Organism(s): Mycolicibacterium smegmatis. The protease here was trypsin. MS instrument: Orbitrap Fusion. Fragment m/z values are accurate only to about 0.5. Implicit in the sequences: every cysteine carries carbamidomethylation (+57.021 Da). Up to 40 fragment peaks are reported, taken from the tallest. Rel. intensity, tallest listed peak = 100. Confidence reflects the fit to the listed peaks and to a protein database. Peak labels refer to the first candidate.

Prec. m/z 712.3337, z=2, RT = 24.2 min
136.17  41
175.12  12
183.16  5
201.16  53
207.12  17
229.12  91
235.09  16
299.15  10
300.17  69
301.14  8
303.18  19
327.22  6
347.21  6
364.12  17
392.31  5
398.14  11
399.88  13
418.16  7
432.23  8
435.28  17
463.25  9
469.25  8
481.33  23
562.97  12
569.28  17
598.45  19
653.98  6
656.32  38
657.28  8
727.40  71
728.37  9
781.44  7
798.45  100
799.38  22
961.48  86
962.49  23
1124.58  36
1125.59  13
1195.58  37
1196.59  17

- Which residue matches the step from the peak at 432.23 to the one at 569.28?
  Here the gap is 137.05, a match for histidine (H) with its residue mass of 137.06.

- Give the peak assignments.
  - y1 +R, 175.12
- y3 +GA, 303.18
- y4 +E, 432.23
- y5 +H, 569.28
- y6 +S, 656.32
- y7 +A, 727.40
- y7^2+, 364.12
- y8 +A, 798.45
- y8^2+, 399.88
- y9 +Y, 961.48
- y9^2+, 481.33
- y10 +Y, 1124.58
- y10^2+, 562.97
- y11 +A, 1195.58
- b2 +VE, 229.12
- b3 +A, 300.17
- b4 +Y, 463.25
- y8-NH3, 781.44
- y12-H2O^2+, 653.98
- a2, 201.16
- a4, 435.28
- y11^2+ or a5, 598.45
- imm Y, 136.17
- y6 13C, 657.28
- y7 13C, 728.37
- y8 13C, 799.38
- y9 13C, 962.49
- y10 13C, 1125.59
- y11 13C, 1196.59

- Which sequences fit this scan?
  * VEAYYAASHEGAR - 99%

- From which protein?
  Glycerol-3-phosphate dehydrogenase (MSMEG_6761, A0R730), residues 472 to 484 (other genes whose proteins hold it: 1).